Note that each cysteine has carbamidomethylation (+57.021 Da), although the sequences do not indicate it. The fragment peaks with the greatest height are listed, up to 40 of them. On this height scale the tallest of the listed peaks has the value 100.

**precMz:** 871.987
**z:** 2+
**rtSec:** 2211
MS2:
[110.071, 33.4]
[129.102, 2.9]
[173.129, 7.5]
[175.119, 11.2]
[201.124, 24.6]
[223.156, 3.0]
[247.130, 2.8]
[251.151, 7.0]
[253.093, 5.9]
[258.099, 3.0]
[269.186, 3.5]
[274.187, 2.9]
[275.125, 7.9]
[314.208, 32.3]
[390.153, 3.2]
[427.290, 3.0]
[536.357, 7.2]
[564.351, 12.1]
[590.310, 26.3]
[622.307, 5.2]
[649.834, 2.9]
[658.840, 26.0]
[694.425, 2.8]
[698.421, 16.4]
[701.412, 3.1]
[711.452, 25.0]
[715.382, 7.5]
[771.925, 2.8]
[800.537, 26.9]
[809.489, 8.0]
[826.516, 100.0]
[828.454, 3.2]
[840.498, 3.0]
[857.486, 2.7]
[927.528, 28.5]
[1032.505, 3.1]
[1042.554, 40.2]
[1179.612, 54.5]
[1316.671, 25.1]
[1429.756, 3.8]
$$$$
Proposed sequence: SLIIHHDSEPNLLVR - 99%
Calculated monoisotopic mass: 1741.9475 Da
From protein: AP-2 complex subunit alpha-2 (AP2A2, O94973)
Position in protein: 314-328
Observed mass: 1741.959 Da
Identified fragments: imm(H) at 110.071; a2 at 173.129; y1 at 175.119; b2 at 201.124; int IH-CO at 223.156; int HH-CO at 247.130; int IH at 251.151; int HD at 253.093; y2 at 274.187; int HH at 275.125; b3 at 314.208; int HHD at 390.153; b4 at 427.290; a5 at 536.357; b5 at 564.351; y10^2 at 590.310; b11^2 at 622.307; y11-H2O^2 at 649.834; y11^2 at 658.840; y6-NH3 at 694.425; b6 at 701.412; y6 at 711.452; y12^2 at 715.382; y13^2 at 771.925; y7 at 840.498; y8 at 927.528; b9 at 1032.505; y9 at 1042.554; y10 at 1179.612; y11 at 1316.671; y12 at 1429.756

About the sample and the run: Sample from Homo sapiens. Sample details: clinical group: histologically normal; time: adult; material: lung; extract: basic reversed-phase peptide fractionation; method: basic reversed-phase fractionation, LTQ Orbitrap Velos; fraction: 19. How were the ions fragmented? By HCD.